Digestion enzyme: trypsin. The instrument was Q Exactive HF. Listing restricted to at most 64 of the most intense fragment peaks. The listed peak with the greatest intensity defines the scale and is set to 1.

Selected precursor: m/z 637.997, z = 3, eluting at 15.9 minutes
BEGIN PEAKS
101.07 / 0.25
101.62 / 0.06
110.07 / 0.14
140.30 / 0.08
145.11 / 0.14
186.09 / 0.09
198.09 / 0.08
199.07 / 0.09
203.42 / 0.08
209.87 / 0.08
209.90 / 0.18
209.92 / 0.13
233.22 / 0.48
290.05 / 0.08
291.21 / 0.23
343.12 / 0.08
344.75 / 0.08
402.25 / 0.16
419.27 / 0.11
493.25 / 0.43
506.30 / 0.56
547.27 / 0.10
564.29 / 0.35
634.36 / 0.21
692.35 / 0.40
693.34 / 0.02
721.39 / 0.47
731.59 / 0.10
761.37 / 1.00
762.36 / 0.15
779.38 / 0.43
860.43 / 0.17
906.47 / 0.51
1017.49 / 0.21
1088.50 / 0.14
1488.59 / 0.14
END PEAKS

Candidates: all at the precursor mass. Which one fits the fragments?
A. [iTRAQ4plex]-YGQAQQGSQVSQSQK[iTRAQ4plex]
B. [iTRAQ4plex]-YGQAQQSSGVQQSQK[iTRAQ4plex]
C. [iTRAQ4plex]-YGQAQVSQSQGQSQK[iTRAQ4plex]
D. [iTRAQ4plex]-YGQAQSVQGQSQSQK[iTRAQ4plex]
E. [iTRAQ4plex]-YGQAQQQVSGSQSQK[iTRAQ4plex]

The peptide is [iTRAQ4plex]-YGQAQSVQGQSQSQK[iTRAQ4plex] (D).

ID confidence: 99%
Annotated peaks:
b6-H2O	761.37
y3	506.30
y7	906.47
y5	721.39
b3	493.25
b6	779.38
b5	692.35
b4	564.29
immonium Q	101.07
y1	291.21
y4	634.36
b7-H2O	860.43
y2-NH3	402.25
whole tag	145.11
y2	419.27
internal GQ	186.09